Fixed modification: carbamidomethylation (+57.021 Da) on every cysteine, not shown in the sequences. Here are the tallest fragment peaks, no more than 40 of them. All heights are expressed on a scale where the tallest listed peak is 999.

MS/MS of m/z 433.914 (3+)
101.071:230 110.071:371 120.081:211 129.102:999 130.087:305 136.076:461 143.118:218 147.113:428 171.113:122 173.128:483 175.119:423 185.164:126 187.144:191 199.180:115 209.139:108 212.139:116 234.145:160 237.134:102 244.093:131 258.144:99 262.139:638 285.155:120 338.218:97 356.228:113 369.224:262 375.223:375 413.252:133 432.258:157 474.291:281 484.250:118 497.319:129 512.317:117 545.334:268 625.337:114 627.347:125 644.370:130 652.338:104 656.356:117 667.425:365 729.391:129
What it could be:
#1 KVQGVDQAVIDK [99%]
Modified residues: none
Calculated monoisotopic mass: 1298.7194 Da
Intensity explained: 47%
Measured neutral mass: 1298.720 Da
Fragment assignments: 101.071 [imm. Q], 129.102 [y1-H2O], 130.087 [y1-NH3], 147.113 [y1], 262.139 [y2], 285.155 [internal VQG], 338.218 [b3-H2O], 356.228 [b3], 375.223 [y3], 413.252 [b4], 474.291 [y4], 512.317 [b5], 545.334 [y5], 627.347 [b6], 656.356 [y6-NH3]

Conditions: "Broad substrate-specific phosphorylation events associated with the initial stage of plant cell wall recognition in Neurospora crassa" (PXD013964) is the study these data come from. organism=Neurospora crassa. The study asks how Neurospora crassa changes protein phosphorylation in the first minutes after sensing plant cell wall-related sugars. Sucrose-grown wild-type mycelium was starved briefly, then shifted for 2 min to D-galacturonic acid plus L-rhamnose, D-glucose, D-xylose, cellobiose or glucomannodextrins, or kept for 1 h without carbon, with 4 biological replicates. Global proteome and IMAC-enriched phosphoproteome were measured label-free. The sample: strain: FGSC 2489; genotype: wild type; medium: Vogel's salts, pre-grown on 2% sucrose; treatment: glucomannodextrins; dose: 2 mM; time: 2 minute. For digestion, trypsin was used. Acquisition instrument: Q Exactive.